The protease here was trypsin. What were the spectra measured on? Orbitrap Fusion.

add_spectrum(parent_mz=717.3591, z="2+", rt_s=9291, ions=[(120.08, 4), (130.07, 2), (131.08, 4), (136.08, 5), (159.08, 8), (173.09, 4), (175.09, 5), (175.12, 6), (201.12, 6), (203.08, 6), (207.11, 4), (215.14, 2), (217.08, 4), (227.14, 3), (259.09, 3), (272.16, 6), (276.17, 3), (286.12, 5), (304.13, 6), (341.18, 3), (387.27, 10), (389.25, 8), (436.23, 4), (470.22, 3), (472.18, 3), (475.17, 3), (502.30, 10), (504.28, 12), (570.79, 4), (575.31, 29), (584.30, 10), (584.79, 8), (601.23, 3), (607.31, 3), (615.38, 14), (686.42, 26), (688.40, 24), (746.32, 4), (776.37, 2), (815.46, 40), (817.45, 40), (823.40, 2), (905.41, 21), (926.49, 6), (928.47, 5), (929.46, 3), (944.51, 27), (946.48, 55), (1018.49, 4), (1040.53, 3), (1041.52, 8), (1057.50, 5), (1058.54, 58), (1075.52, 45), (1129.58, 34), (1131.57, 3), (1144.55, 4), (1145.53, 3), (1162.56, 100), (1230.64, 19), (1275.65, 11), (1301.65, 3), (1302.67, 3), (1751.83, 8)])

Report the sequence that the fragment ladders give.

The uncharged mass of the precursor at m/z 717.3591 (2+) is 1432.704 Da.

y series read C-terminus first; origin at water plus a proton (19.018):
y1 175.12: +156.10 = R
y2 276.17: +101.05 = T
y3 389.25: +113.08 = L/I
y4 504.28: +115.03 = D
y5 575.31: +71.03 = A
y6 688.40: +113.09 = L/I
y7 817.45: +129.05 = E
y8 946.48: +129.03 = E
y9 1075.52: +129.04 = E
y10 1162.56: +87.04 = S
y11 1275.65: +113.09 = L/I
Delta mass, final y ion to intact peptide (MH+): 158.06 = a gap (could be A + S, or G + T, in either order)

In the b series, reading runs from the N-terminus and begins at a proton (1.007):
b2 159.08: +158.07 = a gap (could be A + S, or G + T, in either order)
b3 272.16: +113.08 = L/I
b(n) 746.32: +474.16 = a stretch that the mass alone does not identify

Together the steps give [158.07]LSEEELADLTR, with each open stretch written as its mass. L stands for leucine or isoleucine, which have the same mass.

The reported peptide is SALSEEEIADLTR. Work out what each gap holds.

- SA: calculated 158.069, observed 158.07
Its calculated mass is 1432.705 Da, and the precursor gives 1432.704.

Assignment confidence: almost certain, 99%
Fragment matches:
175.12	y_1
276.17	y_2
389.25	y_3
504.28	y_4
575.31	y_5
688.40	y_6
817.45	y_7
946.48	y_8
1075.52	y_9
1162.56	y_10
1275.65	y_11
159.08	b_2
272.16	b_3
746.32	b_7
928.47	y_8-H2O
929.46	y_8-NH3
1144.55	y_10-H2O
1145.53	y_10-NH3
341.18	b_4-H2O
470.22	b_5-H2O
131.08	a_2
201.12	LS internal
215.14	LT internal
217.08	SE internal
259.09	EE internal
475.17	SEEE internal